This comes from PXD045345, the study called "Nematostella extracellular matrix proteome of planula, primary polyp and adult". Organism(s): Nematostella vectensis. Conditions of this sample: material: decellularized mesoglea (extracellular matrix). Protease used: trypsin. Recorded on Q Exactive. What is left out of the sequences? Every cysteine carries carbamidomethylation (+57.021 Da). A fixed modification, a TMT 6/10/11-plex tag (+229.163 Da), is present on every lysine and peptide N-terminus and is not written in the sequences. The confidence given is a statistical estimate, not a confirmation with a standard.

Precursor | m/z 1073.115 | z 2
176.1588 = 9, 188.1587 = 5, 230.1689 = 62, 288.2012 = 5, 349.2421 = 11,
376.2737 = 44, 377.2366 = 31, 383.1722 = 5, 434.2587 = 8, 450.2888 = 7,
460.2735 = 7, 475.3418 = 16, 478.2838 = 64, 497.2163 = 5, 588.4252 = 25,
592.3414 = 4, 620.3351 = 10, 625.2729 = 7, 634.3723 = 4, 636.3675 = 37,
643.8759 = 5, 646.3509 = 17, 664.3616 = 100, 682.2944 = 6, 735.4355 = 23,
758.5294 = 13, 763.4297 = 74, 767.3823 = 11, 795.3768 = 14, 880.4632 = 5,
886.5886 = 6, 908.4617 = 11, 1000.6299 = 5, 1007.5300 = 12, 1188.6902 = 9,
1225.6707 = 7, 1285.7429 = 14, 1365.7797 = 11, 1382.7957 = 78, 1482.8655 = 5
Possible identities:
1. FTWVPPGMNQGILVK: 99%
Bonds covered: 12 of 14
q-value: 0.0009
Species: Nematostella vectensis
Marked peaks: whole tag = 230.1689 | a1 = 349.2421 | y1 = 376.2737 | b1 = 377.2366 | PPGM internal = 383.1722 | a2 = 450.2888 | b2-H2O = 460.2735 | y2 = 475.3418 | b2 = 478.2838 | PPGMN internal = 497.2163 | y3 = 588.4252 | PPGMNQ internal = 625.2729 | a3 = 636.3675 | b3-H2O = 646.3509 | b3 = 664.3616 | a4 = 735.4355 | y5 = 758.5294 | b4 = 763.4297 | y6 = 886.5886 | y7 = 1000.6299 | y9 = 1188.6902 | y10 = 1285.7429 | y11-NH3 = 1365.7797 | y11 = 1382.7957